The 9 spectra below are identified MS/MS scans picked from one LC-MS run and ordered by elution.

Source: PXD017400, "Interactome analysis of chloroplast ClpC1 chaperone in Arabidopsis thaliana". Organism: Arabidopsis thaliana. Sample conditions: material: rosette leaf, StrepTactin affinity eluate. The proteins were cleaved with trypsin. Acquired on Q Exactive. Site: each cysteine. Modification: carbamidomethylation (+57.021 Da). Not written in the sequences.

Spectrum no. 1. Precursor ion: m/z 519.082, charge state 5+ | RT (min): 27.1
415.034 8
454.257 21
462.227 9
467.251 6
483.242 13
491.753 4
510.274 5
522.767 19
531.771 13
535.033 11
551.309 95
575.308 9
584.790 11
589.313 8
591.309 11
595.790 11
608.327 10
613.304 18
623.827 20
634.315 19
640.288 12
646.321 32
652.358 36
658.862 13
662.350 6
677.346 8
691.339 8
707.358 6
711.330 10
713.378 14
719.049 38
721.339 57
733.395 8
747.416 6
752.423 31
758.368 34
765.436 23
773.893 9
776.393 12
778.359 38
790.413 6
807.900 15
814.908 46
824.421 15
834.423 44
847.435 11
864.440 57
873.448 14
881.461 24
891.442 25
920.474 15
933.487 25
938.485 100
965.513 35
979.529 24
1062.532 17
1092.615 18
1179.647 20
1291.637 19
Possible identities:
- VISHPQALAQTEHSLDVLTPHAAR - 99%
Matched peaks: y4 = 454.257 | y5 = 551.309 | y6 = 652.358 | y12++ = 658.862 | b6 = 662.350 | b20+++ = 713.378 | y20+++ = 719.049 | b7 = 733.395 | y7-H2O = 747.416 | y7 = 765.436 | y14++ = 773.893 | b16++ = 864.440 | y16++ = 873.448 | y18++ = 965.513 | y9 = 979.529 | y10 = 1092.615 | y11 = 1179.647

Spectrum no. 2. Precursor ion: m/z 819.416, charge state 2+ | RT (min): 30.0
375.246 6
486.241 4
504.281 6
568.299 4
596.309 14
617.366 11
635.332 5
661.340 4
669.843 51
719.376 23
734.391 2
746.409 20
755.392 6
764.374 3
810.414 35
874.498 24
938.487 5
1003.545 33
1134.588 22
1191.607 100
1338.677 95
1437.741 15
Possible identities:
- EAVFGMEKEIEISR - 99%
Matched peaks: b5-H2O = 486.241 | y4 = 504.281 | y10++ = 596.309 | y5 = 617.366 | y11++ = 669.843 | y12++ = 719.376 | y6 = 746.409 | precursor-H2O++ = 810.414 | y7 = 874.498 | y8 = 1003.545 | y9 = 1134.588 | y10 = 1191.607 | y11 = 1338.677 | y12 = 1437.741

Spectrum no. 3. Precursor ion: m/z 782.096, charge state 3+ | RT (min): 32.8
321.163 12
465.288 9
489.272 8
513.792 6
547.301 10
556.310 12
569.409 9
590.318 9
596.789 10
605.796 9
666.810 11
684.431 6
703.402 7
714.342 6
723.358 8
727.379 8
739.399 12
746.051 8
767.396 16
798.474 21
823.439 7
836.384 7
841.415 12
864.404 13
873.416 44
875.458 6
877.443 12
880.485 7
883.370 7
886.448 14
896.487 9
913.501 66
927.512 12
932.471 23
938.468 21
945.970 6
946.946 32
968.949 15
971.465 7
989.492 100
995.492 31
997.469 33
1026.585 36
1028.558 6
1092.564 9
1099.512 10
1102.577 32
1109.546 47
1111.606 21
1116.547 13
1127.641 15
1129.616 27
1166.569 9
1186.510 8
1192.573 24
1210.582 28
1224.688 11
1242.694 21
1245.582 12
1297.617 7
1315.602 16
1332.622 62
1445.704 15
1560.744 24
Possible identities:
- LAELSEKGVTTIIGGGDSVAAVEK - 90%
Matched peaks: b11-H2O++ = 556.310 | y7 = 703.402 | y9 = 875.458 | b9 = 927.512 | y10 = 932.471 | y11 = 989.492 | b10 = 1028.558 | y12 = 1102.577 | b11-H2O = 1111.606 | b11 = 1129.616 | b12-H2O = 1224.688 | b12 = 1242.694

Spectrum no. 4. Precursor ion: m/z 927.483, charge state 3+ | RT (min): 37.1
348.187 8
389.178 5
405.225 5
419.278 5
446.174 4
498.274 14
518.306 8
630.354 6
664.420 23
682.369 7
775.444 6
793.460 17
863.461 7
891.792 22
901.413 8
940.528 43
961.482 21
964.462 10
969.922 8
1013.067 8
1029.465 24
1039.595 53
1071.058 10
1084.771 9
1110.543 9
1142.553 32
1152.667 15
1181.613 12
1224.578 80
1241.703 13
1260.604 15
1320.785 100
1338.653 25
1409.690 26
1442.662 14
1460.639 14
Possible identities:
- (pyro)-QAESNKPYGAICASPALVFEPHGLLK - 90%
Matched peaks: int PHGL = 405.225 | y6 = 664.420 | y7-H2O = 775.444 | y7 = 793.460 | b8 = 901.413 | y8 = 940.528 | b10 = 1029.465 | y9 = 1039.595 | b11 = 1142.553 | y10 = 1152.667 | y12 = 1320.785 | b14-H2O = 1442.662 | b14 = 1460.639

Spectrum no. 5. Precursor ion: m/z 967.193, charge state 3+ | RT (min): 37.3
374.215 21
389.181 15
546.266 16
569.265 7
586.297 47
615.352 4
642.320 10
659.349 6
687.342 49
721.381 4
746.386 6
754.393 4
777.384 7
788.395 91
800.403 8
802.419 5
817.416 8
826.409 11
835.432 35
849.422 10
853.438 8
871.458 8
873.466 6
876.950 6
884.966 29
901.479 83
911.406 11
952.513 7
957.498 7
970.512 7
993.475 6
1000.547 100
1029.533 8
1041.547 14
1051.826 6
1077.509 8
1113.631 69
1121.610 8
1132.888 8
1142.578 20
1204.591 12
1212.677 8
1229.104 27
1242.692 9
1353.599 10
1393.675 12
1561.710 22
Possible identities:
- ANVNFLSAPIKDGTTGTVIVLTTPDAQR - 90%
Matched peaks: y3 = 374.215 | b5 = 546.266 | y5-NH3 = 569.265 | y5 = 586.297 | b6-NH3 = 642.320 | b6 = 659.349 | y6 = 687.342 | b7 = 746.386 | y7 = 788.395 | b8-NH3 = 800.403 | b8 = 817.416 | b17-H2O++ = 835.432 | b18-H2O++ = 884.966 | y8 = 901.479 | y9 = 1000.547 | y10 = 1113.631 | y24-NH3++ = 1242.692

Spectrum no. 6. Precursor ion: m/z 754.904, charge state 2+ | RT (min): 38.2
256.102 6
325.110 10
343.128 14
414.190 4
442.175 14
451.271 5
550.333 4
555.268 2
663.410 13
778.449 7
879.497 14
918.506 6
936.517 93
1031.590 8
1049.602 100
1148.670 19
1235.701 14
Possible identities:
- DASSVLGTDIVLYR - 99%
Matched peaks: b4-H2O = 343.128 | y3 = 451.271 | y4 = 550.333 | y6 = 778.449 | y7 = 879.497 | y8-H2O = 918.506 | y8 = 936.517 | y9-H2O = 1031.590 | y9 = 1049.602 | y10 = 1148.670 | y11 = 1235.701

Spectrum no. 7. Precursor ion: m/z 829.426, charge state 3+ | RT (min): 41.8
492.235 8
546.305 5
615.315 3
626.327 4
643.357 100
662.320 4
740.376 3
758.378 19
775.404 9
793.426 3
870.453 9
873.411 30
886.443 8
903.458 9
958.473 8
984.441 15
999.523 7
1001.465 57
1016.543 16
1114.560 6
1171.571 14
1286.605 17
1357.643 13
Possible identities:
- AAELYNLQILADGIQDDPGNVTR - 99%
Matched peaks: y9-H2O++ = 492.235 | y5 = 546.305 | y6-NH3 = 626.327 | y6 = 643.357 | b6 = 662.320 | y7-H2O = 740.376 | y7 = 758.378 | b7 = 775.404 | y8 = 873.411 | b8-NH3 = 886.443 | b8 = 903.458 | y9-NH3 = 984.441 | b9-NH3 = 999.523 | y9 = 1001.465 | b9 = 1016.543 | y10 = 1114.560 | y11 = 1171.571 | y12 = 1286.605 | y13 = 1357.643

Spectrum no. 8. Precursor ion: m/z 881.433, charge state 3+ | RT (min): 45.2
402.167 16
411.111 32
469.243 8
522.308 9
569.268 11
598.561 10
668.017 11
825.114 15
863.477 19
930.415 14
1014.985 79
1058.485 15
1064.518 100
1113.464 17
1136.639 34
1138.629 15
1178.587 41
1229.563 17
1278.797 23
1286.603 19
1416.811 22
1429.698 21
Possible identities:
- SAGADIVGSDDLIEQIKGGFMEFDK - 90%
Matched peaks: b5 = 402.167 | y8 = 930.415 | y18++ = 1014.985 | y9 = 1058.485 | y19++ = 1064.518 | y21++ = 1178.587

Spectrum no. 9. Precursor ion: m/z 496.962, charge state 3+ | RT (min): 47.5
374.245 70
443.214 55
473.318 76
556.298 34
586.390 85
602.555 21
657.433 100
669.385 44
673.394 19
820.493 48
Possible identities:
- ALEEILYALVVQK - 99%
Matched peaks: y3 = 374.245 | b4 = 443.214 | y4 = 473.318 | b5 = 556.298 | y5 = 586.390 | y6 = 657.433 | b6 = 669.385 | y7 = 820.493